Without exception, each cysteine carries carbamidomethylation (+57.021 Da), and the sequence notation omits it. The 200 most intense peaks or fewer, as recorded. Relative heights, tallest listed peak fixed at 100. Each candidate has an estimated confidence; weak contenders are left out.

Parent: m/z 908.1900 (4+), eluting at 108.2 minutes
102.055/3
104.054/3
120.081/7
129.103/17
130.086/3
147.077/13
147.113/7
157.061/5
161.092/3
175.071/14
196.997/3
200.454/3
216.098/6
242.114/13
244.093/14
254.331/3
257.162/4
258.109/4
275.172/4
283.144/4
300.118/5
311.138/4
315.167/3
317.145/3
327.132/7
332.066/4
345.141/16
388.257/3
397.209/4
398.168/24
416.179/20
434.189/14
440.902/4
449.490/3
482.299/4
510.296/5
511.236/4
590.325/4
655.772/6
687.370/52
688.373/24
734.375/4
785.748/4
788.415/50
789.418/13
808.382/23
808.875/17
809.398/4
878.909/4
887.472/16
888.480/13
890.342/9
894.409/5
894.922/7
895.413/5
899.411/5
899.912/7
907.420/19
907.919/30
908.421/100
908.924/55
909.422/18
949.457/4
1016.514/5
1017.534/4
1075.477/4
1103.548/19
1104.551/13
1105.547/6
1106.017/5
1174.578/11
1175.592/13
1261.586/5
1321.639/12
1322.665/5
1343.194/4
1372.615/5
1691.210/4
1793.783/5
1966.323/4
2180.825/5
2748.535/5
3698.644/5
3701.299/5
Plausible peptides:
1. SSSTALTTNVTEQTEKDGDKDVFASEVTPSDLQK with an M+1 precursor, probability 80%
2. SSSTALTTN[+0.9840]VTEQTEKDGDKDVFASEVTPSDLQK, probability 5%
Protein match: Protein ELYS (AHCTF1, Q8WYP5); Position in protein: 1342-1375; Taxon: Homo sapiens
Peaks accounted for, assuming the first: 147.113: y1; 275.172: y2; 388.257: y3; 590.325: y5; 687.370: y6; 788.415: y7; 887.472: y8; 1016.514: y9; 1103.548: y10; 1174.578: y11; 1321.639: y12; 175.071: b2; 434.189: b5; 129.103: y1-18; 130.086: y1-17; 257.162: y2-18; 157.061: b2-18; 244.093: b3-18; 345.141: b4-18; 416.179: b5-18; 147.077: a2; 216.098: internal TN; 258.109: internal EQ; 300.118: internal PSD; 315.167: internal TNV; 317.145: internal TTN; 102.055: imm. E; 120.081: imm. F; 688.373: y6 iso1; 789.418: y7 iso1; 888.480: y8 iso1; 1104.551: y10 iso1; 1105.547: y10 iso2

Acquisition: The sample was taken from Homo sapiens. Sample conditions: material: cell line. Peptides were produced with trypsin as the protease. Tandem mass spectra were obtained by HCD.